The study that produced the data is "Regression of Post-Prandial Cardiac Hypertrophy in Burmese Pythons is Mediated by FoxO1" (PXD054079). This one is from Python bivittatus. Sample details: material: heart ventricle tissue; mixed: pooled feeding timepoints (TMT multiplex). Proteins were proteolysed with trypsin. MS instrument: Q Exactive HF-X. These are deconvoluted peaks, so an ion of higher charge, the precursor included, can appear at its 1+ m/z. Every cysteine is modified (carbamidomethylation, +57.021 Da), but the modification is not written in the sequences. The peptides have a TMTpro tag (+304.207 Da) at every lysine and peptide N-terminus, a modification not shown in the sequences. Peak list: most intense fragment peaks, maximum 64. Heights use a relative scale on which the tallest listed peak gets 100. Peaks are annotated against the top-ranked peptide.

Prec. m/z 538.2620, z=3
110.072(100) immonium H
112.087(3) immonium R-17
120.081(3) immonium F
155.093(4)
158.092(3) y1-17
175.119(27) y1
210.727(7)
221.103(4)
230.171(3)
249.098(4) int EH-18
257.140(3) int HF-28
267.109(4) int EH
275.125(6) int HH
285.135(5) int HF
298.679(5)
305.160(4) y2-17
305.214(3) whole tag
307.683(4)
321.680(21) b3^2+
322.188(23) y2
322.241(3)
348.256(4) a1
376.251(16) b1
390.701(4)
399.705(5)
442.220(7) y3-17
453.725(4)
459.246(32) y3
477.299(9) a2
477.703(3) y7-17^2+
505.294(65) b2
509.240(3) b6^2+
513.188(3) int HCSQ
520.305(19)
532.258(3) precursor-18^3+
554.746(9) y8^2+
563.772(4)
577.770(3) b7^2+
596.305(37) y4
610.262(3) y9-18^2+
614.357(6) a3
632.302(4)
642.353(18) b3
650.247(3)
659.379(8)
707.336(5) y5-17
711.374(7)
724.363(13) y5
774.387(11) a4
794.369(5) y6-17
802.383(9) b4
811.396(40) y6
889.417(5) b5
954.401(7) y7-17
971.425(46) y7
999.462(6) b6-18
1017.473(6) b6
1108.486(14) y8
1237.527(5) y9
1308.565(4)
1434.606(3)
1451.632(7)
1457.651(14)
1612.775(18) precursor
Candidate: AEHCSQHHFR
Probability correct: 0.99
Mods: only the fixed ones
Calculated mass: 1611.7649 Da
Precursor error: -0.5 ppm
Share of listed intensity explained: 84%
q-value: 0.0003
Species: Python bivittatus
Observed mass: 1611.764 Da
Residues the ladder does not order: none